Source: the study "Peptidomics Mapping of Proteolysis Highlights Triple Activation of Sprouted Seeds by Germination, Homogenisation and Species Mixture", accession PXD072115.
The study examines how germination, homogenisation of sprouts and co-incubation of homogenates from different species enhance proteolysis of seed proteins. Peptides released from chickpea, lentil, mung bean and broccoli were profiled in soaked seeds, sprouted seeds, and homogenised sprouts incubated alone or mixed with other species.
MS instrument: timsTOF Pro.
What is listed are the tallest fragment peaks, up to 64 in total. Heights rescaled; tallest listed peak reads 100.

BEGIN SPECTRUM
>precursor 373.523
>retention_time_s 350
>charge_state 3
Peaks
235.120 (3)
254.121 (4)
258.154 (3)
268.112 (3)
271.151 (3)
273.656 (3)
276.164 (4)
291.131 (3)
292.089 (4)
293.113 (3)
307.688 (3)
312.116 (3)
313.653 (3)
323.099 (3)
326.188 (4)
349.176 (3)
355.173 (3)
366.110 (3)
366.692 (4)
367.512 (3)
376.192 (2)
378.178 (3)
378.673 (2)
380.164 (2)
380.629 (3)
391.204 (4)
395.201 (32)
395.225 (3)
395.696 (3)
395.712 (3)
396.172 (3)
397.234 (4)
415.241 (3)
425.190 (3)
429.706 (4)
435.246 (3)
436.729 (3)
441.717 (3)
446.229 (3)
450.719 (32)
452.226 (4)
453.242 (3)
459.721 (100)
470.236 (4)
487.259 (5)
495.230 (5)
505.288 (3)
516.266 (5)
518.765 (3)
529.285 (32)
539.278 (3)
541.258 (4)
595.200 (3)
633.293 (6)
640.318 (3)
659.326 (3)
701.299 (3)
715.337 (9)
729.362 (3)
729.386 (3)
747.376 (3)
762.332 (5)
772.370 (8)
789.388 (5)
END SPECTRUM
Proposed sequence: SIEGGENRTR (prob. 99%)
Molecular formula: C43H75N17O18; Backbone bonds with an ion: 6 of 9; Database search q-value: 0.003; Protein's organism: Cicer arietinum; Measured neutral mass: 1117.547 Da; Termini: one end was not made by the enzyme; Stretches of unproven order: G5-E6, N7-R8, T9-R10
Fragment matches: [(459.721, "y8^2+"), (450.719, "y8-H2O^2+"), (395.201, "y7^2+"), (529.285, "y4-NH3"), (715.337, "y6-NH3"), (772.370, "y7-NH3"), (516.266, "y9^2+"), (789.388, "y7"), (276.164, "y2"), (366.692, "y6^2+"), (258.154, "y2-H2O"), (271.151, "NR internal"), (415.241, "y3-NH3"), (273.656, "y4^2+"), (367.512, "p-H2O^3+")]